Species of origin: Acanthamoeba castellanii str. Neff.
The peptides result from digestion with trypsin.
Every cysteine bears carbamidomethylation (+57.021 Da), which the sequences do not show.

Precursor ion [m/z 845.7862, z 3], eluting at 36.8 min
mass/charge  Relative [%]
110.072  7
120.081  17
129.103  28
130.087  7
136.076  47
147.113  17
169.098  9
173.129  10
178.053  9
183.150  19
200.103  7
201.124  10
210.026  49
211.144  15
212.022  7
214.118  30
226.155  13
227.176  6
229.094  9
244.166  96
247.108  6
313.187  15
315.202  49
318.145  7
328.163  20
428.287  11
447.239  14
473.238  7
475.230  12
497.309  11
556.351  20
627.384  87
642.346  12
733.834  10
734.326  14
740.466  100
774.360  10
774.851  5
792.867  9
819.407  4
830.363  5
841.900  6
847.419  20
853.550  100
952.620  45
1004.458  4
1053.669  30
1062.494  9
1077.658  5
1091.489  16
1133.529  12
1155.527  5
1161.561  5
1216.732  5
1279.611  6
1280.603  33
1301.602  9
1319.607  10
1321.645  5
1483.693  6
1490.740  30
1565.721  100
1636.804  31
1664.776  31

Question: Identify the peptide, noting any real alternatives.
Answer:
  VNNFSGDIKDASAYTVLLAQIAPK (99%)

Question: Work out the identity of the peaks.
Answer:
147.113 → y1
244.166 → y2
315.202 → y3
428.287 → y4
556.351 → y5
627.384 → y6
740.466 → y7
853.550 → y8
952.620 → y9
1053.669 → y10
1216.732 → y11
214.118 → b2
328.163 → b3
475.230 → b4
1161.561 → b11
841.900 → b16^2
129.103 → y1-18
130.087 → y1-17
226.155 → y2-18
830.363 → b8-17
1301.602 → b13-18
1565.721 → b15-18
447.239 → a4
169.098 → internal AP
173.129 → internal TV-28
200.103 → internal AQ
201.124 → internal TV
227.176 → internal LL
229.094 → internal NN
313.187 → internal LAQ
120.081 → F immonium
136.076 → Y immonium

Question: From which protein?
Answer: Fimbrin (ACA1_095080, L8GJG4), residues 188 to 211.